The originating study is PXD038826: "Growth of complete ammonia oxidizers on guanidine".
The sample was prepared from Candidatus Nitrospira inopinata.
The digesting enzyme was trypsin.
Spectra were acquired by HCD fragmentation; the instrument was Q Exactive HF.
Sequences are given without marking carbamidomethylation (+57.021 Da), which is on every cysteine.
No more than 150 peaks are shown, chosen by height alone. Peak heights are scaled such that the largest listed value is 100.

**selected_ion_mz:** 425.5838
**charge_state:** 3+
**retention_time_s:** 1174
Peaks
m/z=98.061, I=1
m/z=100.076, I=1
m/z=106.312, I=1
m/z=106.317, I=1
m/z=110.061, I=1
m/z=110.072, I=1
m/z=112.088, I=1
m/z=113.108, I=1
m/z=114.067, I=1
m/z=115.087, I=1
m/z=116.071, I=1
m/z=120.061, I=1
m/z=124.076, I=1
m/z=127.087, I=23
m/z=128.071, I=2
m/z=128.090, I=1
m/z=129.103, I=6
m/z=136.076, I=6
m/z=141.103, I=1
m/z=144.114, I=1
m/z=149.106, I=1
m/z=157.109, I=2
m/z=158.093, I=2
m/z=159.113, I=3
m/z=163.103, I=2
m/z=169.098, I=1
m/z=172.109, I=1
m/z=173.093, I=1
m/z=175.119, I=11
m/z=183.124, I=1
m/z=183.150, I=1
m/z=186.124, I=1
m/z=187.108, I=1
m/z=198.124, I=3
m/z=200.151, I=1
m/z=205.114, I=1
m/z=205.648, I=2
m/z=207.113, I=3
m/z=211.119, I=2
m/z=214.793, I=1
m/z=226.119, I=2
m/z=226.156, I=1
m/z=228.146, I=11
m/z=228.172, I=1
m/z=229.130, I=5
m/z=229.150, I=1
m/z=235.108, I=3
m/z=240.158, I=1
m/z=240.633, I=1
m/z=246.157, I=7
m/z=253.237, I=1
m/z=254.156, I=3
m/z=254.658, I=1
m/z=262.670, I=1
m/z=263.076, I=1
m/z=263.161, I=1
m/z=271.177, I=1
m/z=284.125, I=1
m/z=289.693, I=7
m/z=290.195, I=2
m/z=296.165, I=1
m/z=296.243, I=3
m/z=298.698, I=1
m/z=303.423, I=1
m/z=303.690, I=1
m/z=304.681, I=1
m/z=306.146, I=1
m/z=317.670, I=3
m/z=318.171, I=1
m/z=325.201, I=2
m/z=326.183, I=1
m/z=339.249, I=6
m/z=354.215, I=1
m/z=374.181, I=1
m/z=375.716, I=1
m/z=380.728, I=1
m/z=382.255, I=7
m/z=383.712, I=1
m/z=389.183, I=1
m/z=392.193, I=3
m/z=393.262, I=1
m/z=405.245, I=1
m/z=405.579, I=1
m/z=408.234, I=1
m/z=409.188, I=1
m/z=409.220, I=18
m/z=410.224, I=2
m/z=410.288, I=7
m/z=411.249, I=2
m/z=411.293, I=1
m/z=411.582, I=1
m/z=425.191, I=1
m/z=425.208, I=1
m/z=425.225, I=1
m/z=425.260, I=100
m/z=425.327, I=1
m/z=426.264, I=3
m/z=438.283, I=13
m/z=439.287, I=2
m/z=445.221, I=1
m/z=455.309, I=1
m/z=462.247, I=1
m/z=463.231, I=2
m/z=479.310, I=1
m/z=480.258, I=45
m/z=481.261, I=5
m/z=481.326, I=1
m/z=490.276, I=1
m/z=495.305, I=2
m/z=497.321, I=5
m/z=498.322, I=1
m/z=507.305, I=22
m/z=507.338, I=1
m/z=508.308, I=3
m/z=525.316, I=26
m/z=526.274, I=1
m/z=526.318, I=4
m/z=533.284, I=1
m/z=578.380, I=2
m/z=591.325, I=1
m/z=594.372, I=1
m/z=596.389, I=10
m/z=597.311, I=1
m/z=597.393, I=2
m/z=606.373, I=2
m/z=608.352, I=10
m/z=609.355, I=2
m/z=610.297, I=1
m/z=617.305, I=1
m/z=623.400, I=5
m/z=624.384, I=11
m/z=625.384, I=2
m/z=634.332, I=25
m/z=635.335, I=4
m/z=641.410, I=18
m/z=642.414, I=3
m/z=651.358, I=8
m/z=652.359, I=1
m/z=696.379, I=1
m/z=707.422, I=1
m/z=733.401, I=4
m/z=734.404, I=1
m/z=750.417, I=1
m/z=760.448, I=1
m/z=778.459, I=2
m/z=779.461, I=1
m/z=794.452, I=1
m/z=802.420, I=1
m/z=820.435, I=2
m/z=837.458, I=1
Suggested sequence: RAPLSVK(+43.01)AYAR (0.90)
Elemental formula: C56H95N19O15
Calculated monoisotopic mass: 1273.7255 Da
Matched intensity: 55%
Bonds covered: 9 of 10
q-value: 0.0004
Observed mass: 1273.730 Da
Stretches of unproven order: R1-A2
What each peak is: immonium R-NH3 at 112.088, immonium Y at 136.076, int AP-CO at 141.103, y1-H2O at 157.109, y1-NH3 at 158.093, int SV-CO at 159.113, b3^2 at 163.103, int AP at 169.098, y1 at 175.119, int SV at 187.108, a2 at 200.151, y3^2 at 205.114, int AY-CO at 207.113, b2-NH3 at 211.119, b2 at 228.146, y2-NH3 at 229.130, b2 13C at 229.150, int AY at 235.108, y4^2 at 240.633, y2 at 246.157, b5-H2O^2 at 254.156, b5-H2O^2 13C at 254.658, b5^2 at 263.161, int VK(+43.01) at 271.177, b6-H2O^2 at 303.690, int AYA at 306.146, y5-NH3^2 at 317.670, y5-NH3^2 13C at 318.171, b3 at 325.201, y5^2 at 326.183, y6^2 at 375.716, y3-NH3 at 392.193, y3 at 409.220, y3 13C at 410.224, a4 at 410.288, a4 13C at 411.293, b4 at 438.283, b4 13C at 439.287, y4-H2O at 462.247, y4-NH3 at 463.231, y4 at 480.258, y4 13C at 481.261, a5 at 497.321, a5 13C at 498.322, b5-H2O at 507.305, b5-H2O 13C at 508.308, b5 at 525.316, b5 13C at 526.318, a6 at 596.389, a6 13C at 597.393, b6-H2O at 606.373, b6 at 624.384, b6 13C at 625.384, y5-NH3 at 634.332, y5-NH3 13C at 635.335, y5 at 651.358, y5 13C at 652.359, y6-NH3 at 733.401, y6-NH3 13C at 734.404, b7-NH3 at 778.459, b7-NH3 13C at 779.461, y7-NH3 at 820.435, y7 at 837.458